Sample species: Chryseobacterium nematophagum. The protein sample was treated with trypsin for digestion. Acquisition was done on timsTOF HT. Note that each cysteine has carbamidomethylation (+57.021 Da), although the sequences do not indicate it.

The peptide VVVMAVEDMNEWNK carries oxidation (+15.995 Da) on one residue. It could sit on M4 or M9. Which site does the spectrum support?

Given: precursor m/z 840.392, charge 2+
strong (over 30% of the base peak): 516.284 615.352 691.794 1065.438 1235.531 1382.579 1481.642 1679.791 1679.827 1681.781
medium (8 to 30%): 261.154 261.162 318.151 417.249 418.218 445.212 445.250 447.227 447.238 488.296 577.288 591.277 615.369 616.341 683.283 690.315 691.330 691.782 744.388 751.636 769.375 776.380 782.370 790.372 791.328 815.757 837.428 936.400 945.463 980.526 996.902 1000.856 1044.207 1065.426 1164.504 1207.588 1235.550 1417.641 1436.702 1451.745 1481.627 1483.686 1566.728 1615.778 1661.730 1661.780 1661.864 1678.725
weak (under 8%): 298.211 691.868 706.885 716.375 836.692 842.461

Modification at M4 explains b5 at 516.284, b6 at 615.352 and y10 at 1235.531; modification at M9 does not. VVVM[+15.9949]AVEDMNEWNK, modified at M4.

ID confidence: firm
Labelled peaks: 261.15 y2, 447.24 y3, 690.32 y5, 936.40 y7, 1065.43 y8, 1164.50 y9, 1235.53 y10, 1382.58 y11, 691.79 y11²⁺, 1481.64 y12, 298.21 b3, 445.25 b4, 516.28 b5, 615.35 b6, 744.39 b7, 683.28 y11-NH3²⁺, 1417.64 y12-CH4SO, 417.25 a4, 318.15 int. VM[+15.9949]A